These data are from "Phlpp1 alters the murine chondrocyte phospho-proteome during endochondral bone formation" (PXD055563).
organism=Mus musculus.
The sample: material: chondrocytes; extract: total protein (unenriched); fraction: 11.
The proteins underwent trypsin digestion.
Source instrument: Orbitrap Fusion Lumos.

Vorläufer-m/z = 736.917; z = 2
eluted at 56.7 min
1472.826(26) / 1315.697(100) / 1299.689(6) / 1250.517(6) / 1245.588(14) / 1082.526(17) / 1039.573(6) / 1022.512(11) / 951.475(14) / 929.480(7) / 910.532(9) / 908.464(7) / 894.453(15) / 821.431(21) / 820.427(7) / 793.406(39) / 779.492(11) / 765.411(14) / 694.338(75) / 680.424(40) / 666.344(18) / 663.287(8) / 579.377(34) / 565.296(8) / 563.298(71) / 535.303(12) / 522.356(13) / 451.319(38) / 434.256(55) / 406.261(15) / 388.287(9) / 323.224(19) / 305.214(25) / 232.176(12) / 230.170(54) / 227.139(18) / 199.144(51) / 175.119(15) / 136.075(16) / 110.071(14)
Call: [TMTpro]-EEMVTGAK[TMTpro]
Match confidence: 99%
PTMs: a TMTpro tag on the N-terminus and a TMTpro tag on K8 | Formula: C51[13C]14H111N11[15N]4O20S | Calculated mass: 1471.8202 Da | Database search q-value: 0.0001 | From protein: E3 ubiquitin-protein ligase synoviolin (Syvn1, Q9DBY1) | Residues: 296-303 | Organism: Mus musculus
Fragment assignments: b3 = 694.338; b2 = 563.298; b1 = 434.256; y4 = 680.424; b4 = 793.406; y1 = 451.319; y3 = 579.377; precursor = 1472.826; tag ion = 305.214; a3 = 666.344; b5 = 894.453; a1 = 406.261; b6 = 951.475; a4 = 765.411; y2 = 522.356; a2 = 535.303; y5 = 779.492; b7 = 1022.512; y6 = 910.532; y7 = 1039.573